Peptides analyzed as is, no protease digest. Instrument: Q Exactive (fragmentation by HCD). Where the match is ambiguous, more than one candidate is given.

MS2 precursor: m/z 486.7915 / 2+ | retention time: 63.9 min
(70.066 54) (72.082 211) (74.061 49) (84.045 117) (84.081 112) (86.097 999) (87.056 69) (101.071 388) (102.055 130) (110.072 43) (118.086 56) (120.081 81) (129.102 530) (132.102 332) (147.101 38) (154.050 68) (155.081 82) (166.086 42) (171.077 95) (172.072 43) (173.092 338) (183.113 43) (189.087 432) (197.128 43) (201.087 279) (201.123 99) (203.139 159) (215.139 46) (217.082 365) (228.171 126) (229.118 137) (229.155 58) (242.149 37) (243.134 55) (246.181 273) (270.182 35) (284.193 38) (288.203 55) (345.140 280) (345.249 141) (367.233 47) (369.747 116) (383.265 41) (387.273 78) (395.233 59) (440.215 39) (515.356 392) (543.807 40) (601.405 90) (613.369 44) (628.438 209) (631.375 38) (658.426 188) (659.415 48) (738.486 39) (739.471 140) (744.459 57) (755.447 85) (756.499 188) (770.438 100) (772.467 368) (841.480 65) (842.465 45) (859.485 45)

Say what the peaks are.
72.08 -> imm. V, 84.05 -> imm. E-H2O, 84.08 -> imm. K-NH3, 86.10 -> imm. L/I, 101.07 -> imm. Q, 102.06 -> imm. E, 118.09 -> y1, 189.09 -> a2, 217.08 -> b2, 228.17 -> y2-H2O, 229.16 -> y2-NH3, 242.15 -> QI internal, 246.18 -> y2, 270.18 -> GIV internal, 345.14 -> b3, 345.25 -> y3, 383.27 -> IGIV internal, 440.22 -> b4-H2O, 515.36 -> y5, 628.44 -> y6, 739.47 -> y7-NH3, 756.50 -> y7

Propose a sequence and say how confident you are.
SEQIGIVKV 99%
Looks chimeric with: AENGLTVRL [z=2] - 132.10 -> y1, 201.09 -> b2, 288.20 -> y2, 387.27 -> y3, 601.41 -> y5, 658.43 -> y6, 772.47 -> y7